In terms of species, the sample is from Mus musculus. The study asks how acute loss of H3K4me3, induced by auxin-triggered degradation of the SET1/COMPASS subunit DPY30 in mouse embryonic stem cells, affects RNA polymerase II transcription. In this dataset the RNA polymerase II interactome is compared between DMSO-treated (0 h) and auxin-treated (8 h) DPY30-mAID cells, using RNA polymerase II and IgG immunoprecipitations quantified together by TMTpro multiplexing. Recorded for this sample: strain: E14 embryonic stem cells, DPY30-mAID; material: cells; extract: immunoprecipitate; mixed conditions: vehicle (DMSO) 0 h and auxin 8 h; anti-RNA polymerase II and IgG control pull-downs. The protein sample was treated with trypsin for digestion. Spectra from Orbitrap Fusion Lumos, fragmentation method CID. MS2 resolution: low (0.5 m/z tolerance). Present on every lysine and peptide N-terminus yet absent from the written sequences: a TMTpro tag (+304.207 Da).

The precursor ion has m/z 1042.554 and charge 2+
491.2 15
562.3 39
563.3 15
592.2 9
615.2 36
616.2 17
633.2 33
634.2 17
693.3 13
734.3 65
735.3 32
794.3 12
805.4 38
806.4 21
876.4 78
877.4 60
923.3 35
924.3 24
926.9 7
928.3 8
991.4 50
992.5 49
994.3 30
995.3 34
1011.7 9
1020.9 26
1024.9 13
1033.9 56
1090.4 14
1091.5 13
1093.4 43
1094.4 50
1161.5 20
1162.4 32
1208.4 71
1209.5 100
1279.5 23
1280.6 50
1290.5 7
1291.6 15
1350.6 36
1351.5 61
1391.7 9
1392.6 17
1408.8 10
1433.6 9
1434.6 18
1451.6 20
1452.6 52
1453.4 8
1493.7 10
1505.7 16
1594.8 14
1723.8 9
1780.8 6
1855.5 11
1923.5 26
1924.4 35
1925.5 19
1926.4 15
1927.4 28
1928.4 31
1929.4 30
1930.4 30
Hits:
1. GETTTEAVDAATAE[Dehydrated]K 90%
Molecular formula: C76[13C]14H148N18[15N]4O33
Monoisotopic mass: 2083.0930 Da
Backbone bonds with an ion: 12 of 14
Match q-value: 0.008
Protein: Immunoglobulin G-binding protein G (spg, P06654)
Position in protein: 240-254
Fragment ions: y2 at 562.3 | y3 at 633.2 | y4 at 734.3 | y5 at 805.4 | y6 at 876.4 | y7 at 991.4 | y8 at 1090.4 | y9 at 1161.5 | y10 at 1290.5 | y11 at 1391.7 | b2 at 491.2 | b3 at 592.2 | b4 at 693.3 | b5 at 794.3 | b6 at 923.3 | b7 at 994.3 | b8 at 1093.4 | b9 at 1208.4 | b10 at 1279.5 | b11 at 1350.6 | b12 at 1451.6 | y3-H2O at 615.2 | b12-H2O at 1433.6 | y2+i at 563.3 | y3+i at 634.2 | y4+i at 735.3 | y5+i at 806.4 | b6+i at 924.3